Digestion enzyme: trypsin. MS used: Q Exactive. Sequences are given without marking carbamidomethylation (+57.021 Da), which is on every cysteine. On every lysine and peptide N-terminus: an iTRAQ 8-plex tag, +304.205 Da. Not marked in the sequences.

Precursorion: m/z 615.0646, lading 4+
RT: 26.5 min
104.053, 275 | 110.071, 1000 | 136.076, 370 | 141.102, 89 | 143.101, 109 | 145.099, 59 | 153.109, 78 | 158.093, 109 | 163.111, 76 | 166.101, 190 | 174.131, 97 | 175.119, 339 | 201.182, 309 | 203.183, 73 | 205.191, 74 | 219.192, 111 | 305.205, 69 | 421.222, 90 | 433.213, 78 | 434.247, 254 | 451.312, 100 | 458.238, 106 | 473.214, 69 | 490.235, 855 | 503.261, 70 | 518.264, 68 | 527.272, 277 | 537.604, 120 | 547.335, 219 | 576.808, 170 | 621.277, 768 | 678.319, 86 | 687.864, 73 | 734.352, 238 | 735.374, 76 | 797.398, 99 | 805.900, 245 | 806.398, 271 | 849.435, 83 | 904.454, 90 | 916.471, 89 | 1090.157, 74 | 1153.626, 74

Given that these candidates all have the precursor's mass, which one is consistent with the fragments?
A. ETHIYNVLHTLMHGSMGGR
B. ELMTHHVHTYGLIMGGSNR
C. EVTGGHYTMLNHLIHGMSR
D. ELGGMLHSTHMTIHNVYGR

ELMTHHVHTYGLIMGGSNR (B).

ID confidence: very high
Peak assignments: 104.053 [imm. M], 110.071 [imm. H], 136.076 [imm. Y], 158.093 [y1-NH3], 175.119 [y1], 433.213 [y4], 434.247 [b1], 473.214 [y5-NH3], 490.235 [y5], 518.264 [b6-H2O++], 527.272 [b6++], 537.604 [b11+++], 547.335 [b2], 576.808 [b7++], 621.277 [y6], 734.352 [y7], 805.900 [b11++], 806.398 [b11++ isotope], 904.454 [y9], 916.471 [b5]